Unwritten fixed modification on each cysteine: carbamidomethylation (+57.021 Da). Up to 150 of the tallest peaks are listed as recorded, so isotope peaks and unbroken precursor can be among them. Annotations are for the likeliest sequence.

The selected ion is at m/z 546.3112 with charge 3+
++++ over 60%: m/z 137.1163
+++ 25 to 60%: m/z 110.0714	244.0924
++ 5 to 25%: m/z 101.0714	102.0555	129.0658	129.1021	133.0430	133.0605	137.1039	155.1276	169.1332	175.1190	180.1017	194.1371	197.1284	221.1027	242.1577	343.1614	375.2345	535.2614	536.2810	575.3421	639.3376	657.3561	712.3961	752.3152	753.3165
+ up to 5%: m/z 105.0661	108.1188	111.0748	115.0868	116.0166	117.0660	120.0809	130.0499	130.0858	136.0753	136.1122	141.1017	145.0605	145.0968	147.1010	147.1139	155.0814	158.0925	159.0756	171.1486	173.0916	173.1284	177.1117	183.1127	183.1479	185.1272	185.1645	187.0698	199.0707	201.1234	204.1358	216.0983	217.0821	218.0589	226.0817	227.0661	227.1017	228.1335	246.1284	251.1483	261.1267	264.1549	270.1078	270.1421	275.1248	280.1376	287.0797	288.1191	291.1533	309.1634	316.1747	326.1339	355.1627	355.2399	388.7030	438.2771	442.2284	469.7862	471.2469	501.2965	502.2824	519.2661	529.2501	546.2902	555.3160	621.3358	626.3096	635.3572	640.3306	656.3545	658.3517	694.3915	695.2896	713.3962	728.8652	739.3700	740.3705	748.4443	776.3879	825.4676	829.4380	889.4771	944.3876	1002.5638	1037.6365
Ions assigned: 101.0714 immonium Q, 110.0714 immonium H, 111.0748 immonium H 13C, 137.1163 y(1)-H2O, 155.1276 y(1), 177.1117 b(2)-NH3, 194.1371 b(2), 242.1577 y(2), 291.1533 b(3)-H2O, 309.1634 b(3), 343.1614 int DQV, 355.2399 y(3), 388.7030 y(6)^2, 438.2771 y(4)-CH4SO, 442.2284 int DQVV, 502.2824 y(4), 519.2661 b(5)-NH3, 536.2810 b(5), 621.3358 y(5)-H2O, 635.3572 b(6), 639.3376 y(5), 712.3961 y(6)-CH4SO, 713.3962 y(6)-CH4SO 13C, 748.4443 b(7), 776.3879 y(6), 889.4771 y(7), 1002.5638 y(8), 1037.6365 y(9)-CH4SO
Matches: {"GK(+8)DQVVILHHM(ox)LSK(+8)": "98%"}
Molecular formula: C59[13C]12H121N17[15N]4O20S
Calculated monoisotopic mass: 1635.9101 Da
Intensity explained: 44%
Cleavages seen: 11 of 13
Neutral mass: 1635.912 Da

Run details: The origin of the sample is Homo sapiens. Conditions of this sample: strain: HEK293T; material: nuclear extract pull-down; extract: mononucleosome pull-down, in-gel digest; bait: H2AK119ub1 mononucleosome and unmodified H2A mononucleosome mixed. For digestion, trypsin was used. MS2 spectra: HCD, acquired on Q Exactive.